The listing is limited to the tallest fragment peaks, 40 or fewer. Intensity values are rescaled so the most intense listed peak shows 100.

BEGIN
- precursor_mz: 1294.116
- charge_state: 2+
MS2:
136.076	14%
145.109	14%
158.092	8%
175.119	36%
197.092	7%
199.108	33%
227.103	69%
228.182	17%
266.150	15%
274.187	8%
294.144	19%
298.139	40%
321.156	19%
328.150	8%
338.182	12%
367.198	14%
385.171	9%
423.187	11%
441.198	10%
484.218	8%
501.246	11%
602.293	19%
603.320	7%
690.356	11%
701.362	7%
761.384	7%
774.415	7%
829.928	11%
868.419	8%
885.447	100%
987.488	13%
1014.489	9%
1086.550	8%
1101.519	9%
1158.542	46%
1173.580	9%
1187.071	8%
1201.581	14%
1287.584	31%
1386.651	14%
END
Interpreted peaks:
175.119	y1
338.182	y2
501.246	y3
602.293	y4
701.362	y5
885.447	y7
1014.489	y8
1101.519	y9
1158.542	y10
1287.584	y11
1386.651	y12
829.928	y13++
1187.071	y21++
441.198	b4
1201.581	b11
158.092	y1-NH3
321.156	y2-NH3
484.218	y3-NH3
868.419	y7-NH3
197.092	b2-H2O
294.144	b3-H2O
423.187	b4-H2O
1173.580	a11
199.108	internal TP
227.103	internal PE
298.139	internal PEA
328.150	internal TPE
385.171	internal PEAS
136.076	imm(Y)
145.109	intact tag
Peptide: (ac)-ATPEASGSGEK(itraq4)VEGSEPSVTYYR - near certain, 99%
Modifications: acetylation on the N-terminus and an iTRAQ 4-plex tag on K11
Molecular formula: C108[13C]3H171N28[15N]O42

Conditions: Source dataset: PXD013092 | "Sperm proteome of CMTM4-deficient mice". Source species: Mus musculus. Recorded for this sample: material: sperm; itraq mix: Cmtm4 knockout and wild type. The digesting enzyme was trypsin. Source instrument: Q Exactive.